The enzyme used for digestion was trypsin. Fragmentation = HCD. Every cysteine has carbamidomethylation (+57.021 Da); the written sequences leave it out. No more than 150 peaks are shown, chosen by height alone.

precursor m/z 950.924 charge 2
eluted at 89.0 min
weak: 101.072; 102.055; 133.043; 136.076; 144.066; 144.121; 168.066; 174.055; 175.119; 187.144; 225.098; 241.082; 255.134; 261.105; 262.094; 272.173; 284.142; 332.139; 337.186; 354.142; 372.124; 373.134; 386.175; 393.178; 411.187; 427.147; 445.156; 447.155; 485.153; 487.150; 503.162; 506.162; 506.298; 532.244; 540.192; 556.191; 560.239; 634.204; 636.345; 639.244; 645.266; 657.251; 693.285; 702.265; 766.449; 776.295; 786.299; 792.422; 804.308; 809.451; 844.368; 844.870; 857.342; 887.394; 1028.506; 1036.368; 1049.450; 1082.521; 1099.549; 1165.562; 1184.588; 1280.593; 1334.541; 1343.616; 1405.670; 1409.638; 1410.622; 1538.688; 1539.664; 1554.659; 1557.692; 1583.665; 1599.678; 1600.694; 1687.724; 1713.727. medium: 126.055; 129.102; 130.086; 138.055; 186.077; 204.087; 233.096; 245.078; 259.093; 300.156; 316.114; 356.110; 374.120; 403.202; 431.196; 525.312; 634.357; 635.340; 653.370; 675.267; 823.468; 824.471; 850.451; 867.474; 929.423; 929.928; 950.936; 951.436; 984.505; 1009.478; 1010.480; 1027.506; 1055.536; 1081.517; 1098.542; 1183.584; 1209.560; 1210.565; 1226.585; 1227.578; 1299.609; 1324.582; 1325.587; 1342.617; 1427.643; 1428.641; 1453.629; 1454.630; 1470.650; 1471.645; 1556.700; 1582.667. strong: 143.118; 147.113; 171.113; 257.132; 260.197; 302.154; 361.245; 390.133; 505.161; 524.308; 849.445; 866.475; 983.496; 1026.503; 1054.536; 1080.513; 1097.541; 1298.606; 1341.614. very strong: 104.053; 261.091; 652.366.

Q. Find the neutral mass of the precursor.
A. 1899.833 Da, found by subtracting 1.00728 from the m/z and multiplying the difference by 2.

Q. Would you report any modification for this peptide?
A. Yes, the peptide has citrullination on R11.

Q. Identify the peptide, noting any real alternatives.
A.
1. GIMEEDEACGR[+0.9840]QYTLK, very strong

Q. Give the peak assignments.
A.
m/z 101.072: immonium Q
m/z 102.055: immonium E
m/z 104.053: immonium M
m/z 129.102: y1-H2O
m/z 130.086: y1-NH3
m/z 133.043: immonium C(cam)
m/z 136.076: immonium Y
m/z 143.118: a2
m/z 144.121: a2+i
m/z 147.113: y1
m/z 171.113: b2
m/z 233.096: int ME-CO
m/z 241.082: int EE-H2O
m/z 245.078: int ED
m/z 259.093: int EE
m/z 260.197: y2
m/z 261.091: int ME
m/z 262.094: int ME+i
m/z 284.142: b3-H2O
m/z 302.154: b3
m/z 316.114: int DEA
m/z 356.110: int EED-H2O
m/z 361.245: y3
m/z 372.124: int MEE-H2O
m/z 374.120: int EED
m/z 390.133: int MEE
m/z 393.178: int QYT
m/z 403.202: a4
m/z 431.196: b4
m/z 445.156: int EDEA
m/z 503.162: int EEDE
m/z 505.161: int MEED
m/z 506.162: int MEED+i
m/z 506.298: y4-H2O
m/z 524.308: y4
m/z 525.312: y4+i
m/z 532.244: a5
m/z 560.239: b5
m/z 634.357: y5-H2O
m/z 635.340: y5-NH3
m/z 636.345: y5-NH3+i
m/z 652.366: y5
m/z 653.370: y5+i
m/z 657.251: b6-H2O
m/z 675.267: b6
m/z 786.299: b7-H2O
m/z 792.422: y6-NH3
m/z 804.308: b7
m/z 809.451: y6
m/z 849.445: y7-NH3
m/z 850.451: y7-NH3+i
m/z 857.342: b8-H2O
m/z 866.475: y7
m/z 867.474: y7+i
m/z 1009.478: y8-NH3
m/z 1010.480: y8-NH3+i
m/z 1026.503: y8
m/z 1027.506: y8+i
m/z 1028.506: y8+2i
m/z 1080.513: y9-NH3
m/z 1081.517: y9-NH3+i
m/z 1082.521: y9-NH3+2i
m/z 1097.541: y9
m/z 1098.542: y9+i
m/z 1099.549: y9+2i
m/z 1209.560: y10-NH3
m/z 1210.565: y10-NH3+i
m/z 1226.585: y10
m/z 1227.578: y10+i
m/z 1324.582: y11-NH3
m/z 1325.587: y11-NH3+i
m/z 1341.614: y11
m/z 1342.617: y11+i
m/z 1343.616: y11+2i
m/z 1453.629: y12-NH3
m/z 1454.630: y12-NH3+i
m/z 1470.650: y12
m/z 1471.645: y12+i
m/z 1582.667: y13-NH3
m/z 1583.665: y13-NH3+i